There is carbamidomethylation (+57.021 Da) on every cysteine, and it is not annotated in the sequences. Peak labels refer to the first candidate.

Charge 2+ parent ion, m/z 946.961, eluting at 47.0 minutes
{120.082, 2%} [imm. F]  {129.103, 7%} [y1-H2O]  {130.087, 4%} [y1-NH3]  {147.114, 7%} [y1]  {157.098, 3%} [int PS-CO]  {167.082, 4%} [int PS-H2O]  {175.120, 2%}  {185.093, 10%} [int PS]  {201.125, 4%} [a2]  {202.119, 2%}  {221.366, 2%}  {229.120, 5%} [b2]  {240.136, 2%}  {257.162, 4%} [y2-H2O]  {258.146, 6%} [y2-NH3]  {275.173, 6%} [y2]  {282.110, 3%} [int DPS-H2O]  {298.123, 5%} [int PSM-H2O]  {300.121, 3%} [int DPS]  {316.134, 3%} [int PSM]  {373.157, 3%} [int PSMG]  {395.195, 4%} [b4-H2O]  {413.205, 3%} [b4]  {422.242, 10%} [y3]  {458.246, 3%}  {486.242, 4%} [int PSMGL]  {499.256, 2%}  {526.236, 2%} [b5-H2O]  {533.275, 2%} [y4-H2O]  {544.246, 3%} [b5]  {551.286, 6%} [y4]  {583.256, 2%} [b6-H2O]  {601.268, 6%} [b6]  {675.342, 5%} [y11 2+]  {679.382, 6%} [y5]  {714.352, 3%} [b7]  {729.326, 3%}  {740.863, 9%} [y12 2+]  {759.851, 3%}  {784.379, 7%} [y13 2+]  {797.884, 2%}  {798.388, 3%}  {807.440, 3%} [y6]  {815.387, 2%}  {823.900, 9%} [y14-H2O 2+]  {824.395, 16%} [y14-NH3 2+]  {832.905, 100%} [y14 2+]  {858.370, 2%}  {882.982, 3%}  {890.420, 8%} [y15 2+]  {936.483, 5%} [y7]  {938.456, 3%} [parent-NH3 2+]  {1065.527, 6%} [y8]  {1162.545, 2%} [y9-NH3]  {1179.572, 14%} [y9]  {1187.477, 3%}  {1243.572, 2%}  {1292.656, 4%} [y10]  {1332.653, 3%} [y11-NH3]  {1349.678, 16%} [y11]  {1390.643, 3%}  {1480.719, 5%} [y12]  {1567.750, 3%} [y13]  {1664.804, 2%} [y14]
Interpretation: IDPSMGLNEEQKEFQK
Confidence: confident, 99%
PTMs: none
Molecular formula: C81H129N21O29S
Matched intensity: 90%
Bond coverage: 15 of 15
Protein: Isobutyryl-CoA dehydrogenase, mitochondrial (ACAD8, Q9UKU7)
Order not fixed by the main ion series: none

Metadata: The sample comes from Homo sapiens. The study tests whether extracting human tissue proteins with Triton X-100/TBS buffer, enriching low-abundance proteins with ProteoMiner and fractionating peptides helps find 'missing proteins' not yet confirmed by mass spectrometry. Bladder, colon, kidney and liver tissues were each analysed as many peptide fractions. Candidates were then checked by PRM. The peptide ions were fragmented by HCD.